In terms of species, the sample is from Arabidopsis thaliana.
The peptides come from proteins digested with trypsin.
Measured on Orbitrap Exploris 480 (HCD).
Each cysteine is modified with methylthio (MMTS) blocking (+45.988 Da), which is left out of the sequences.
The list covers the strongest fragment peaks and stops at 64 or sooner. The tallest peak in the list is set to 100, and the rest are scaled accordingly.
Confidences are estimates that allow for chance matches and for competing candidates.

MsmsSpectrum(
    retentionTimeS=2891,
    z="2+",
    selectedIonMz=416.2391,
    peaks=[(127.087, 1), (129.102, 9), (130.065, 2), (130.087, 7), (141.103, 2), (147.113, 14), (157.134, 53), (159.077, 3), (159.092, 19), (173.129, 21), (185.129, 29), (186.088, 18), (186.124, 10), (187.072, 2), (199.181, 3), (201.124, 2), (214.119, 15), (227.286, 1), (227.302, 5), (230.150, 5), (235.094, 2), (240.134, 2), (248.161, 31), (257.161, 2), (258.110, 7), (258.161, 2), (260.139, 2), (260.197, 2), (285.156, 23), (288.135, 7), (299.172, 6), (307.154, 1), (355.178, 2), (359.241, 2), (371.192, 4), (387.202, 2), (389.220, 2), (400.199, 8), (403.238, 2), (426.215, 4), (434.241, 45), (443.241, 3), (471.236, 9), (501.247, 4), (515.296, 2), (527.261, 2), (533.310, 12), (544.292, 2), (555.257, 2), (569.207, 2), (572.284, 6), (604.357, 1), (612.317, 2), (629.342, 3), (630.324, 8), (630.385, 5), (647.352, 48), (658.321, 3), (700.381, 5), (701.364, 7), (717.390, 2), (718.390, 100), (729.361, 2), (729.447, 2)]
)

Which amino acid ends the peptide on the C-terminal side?
The residue is lysine (K).

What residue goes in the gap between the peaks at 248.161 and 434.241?
With a residue mass of 186.079, tryptophan (W) matches the gap of 186.080.

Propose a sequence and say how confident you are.
IANVWTK
Estimated confidence: 0.99

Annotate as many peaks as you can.
129.102 (y1-H2O+), 130.087 (y1-NH3+), 147.113 (y1+), 157.134 (a2+), 159.092 (immonium W), 185.129 (b2+), 186.088 (AN internal), 186.124 (NV-CO internal), 214.119 (NV internal), 230.150 (y2-H2O+), 248.161 (y2+), 260.139 (WT-CO internal), 285.156 (ANV internal), 288.135 (WT internal), 299.172 (b3+), 387.202 (VWT internal), 400.199 (NVW internal), 434.241 (y3+), 471.236 (ANVW internal), 501.247 (NVWT internal), 515.296 (y4-H2O+), 533.310 (y4+), 629.342 (y5-H2O+), 630.324 (y5-NH3+), 647.352 (y5+), 700.381 (y6-H2O+), 701.364 (y6-NH3+), 718.390 (y6+)

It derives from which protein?
Sorting nexin 2B (SNX2B, B9DFS6), residues 553 to 559; the same sequence is also encoded elsewhere (other genes: 3).

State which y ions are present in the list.
y1, y2, y3, y4, y5 and y6.

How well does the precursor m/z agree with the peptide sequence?
A theoretical m/z of 416.2398 puts the error at -1.7 ppm.

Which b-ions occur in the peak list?
b2 and b3.